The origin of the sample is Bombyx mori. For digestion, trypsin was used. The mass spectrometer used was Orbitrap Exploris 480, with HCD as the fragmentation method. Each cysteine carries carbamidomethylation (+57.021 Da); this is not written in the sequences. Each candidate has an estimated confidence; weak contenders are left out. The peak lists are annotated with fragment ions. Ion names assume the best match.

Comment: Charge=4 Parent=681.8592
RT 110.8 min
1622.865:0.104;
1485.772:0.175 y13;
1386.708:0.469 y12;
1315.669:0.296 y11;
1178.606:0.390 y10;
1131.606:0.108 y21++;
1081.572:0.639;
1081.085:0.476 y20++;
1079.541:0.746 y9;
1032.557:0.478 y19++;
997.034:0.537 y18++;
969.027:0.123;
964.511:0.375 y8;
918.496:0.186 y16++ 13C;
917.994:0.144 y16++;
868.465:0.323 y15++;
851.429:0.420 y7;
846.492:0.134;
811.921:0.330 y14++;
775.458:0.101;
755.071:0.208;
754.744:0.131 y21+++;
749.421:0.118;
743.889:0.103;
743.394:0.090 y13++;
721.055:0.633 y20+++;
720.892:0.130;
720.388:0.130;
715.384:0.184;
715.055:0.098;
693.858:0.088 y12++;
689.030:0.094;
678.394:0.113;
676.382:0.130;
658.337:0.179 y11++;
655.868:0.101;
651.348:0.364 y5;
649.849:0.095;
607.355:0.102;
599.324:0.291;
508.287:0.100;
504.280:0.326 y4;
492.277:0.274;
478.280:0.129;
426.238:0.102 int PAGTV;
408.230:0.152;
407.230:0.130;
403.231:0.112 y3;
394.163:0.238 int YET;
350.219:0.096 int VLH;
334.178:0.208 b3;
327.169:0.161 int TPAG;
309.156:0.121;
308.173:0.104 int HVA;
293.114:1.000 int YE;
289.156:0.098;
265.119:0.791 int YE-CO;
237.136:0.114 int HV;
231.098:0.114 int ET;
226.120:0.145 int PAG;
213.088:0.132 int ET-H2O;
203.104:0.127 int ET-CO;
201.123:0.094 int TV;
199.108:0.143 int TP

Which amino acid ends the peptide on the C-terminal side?
Arginine, symbol R.

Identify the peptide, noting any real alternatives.
GLYETPAGTVLHVAHVDLEAFTLDR (confident, 99%)

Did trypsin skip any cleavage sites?
The peptide contains none.